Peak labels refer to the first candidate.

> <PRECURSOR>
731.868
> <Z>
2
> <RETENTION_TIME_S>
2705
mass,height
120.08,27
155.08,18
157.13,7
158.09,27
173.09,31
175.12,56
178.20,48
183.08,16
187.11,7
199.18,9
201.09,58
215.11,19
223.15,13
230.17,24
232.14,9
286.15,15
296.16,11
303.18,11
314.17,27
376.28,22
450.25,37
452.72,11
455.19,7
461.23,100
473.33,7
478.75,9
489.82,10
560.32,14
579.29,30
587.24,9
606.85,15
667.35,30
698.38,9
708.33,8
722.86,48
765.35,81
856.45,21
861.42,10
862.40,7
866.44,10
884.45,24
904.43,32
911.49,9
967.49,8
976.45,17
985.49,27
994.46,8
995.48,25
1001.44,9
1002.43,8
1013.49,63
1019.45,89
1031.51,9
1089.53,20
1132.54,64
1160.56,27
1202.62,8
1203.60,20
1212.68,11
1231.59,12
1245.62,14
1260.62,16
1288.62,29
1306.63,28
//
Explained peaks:
m/z 175.12: y1 +R
m/z 232.14: y2 +G
m/z 303.18: y3 +A
m/z 450.25: y4 +F
m/z 579.29: y5 +E
m/z 708.33: y6 +E
m/z 765.35: y7 +G
m/z 461.23: y8 2+ +R
m/z 667.35: y12 2+
m/z 201.09: b2 +EA
m/z 314.17: b3 +L
m/z 698.38: b6 +IDR
m/z 884.45: b8 +GE
m/z 1013.49: b9 +E
m/z 1160.56: b10 +F
m/z 1231.59: b11 +A
m/z 1288.62: b12 +G
m/z 158.09: y1-NH3
m/z 215.11: y2-NH3
m/z 286.15: y3-NH3
m/z 904.43: y8-NH3
m/z 452.72: y8-NH3 2+
m/z 1019.45: y9-NH3
m/z 1132.54: y10-NH3
m/z 1245.62: y11-NH3
m/z 183.08: b2-H2O
m/z 296.16: b3-H2O
m/z 866.44: b8-H2O
m/z 995.48: b9-H2O
m/z 173.09: a2
m/z 856.45: a8
m/z 985.49: a9
m/z 1203.60: a11
m/z 1260.62: a12
m/z 722.86: parent-H2O 2+
m/z 120.08: immonium F
Best hit: EALIDRGEEFAGR [99%]
PTMs: none; Chemical formula: C62H99N19O22; Monoisotopic mass: 1461.7212 Da; Explained intensity: 75%; Bond coverage: 11 of 12; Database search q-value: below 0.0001; Source protein: Cytochrome P450 2C29 (Cyp2c29, Q64458); Location: 85-97; Protein's organism: Mus musculus; Observed mass: 1461.721 Da

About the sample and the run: The sample was prepared from Mus musculus. The sample: run type: fraction series; material: liver; genotype: Hlcs floxed; time: 24 h fasted; tmt mix: eGFP-injected control and iCre-injected Hlcs liver knockout; fraction: 12. For digestion, trypsin was used. Fragmentation by HCD; spectra measured on Orbitrap Fusion Lumos.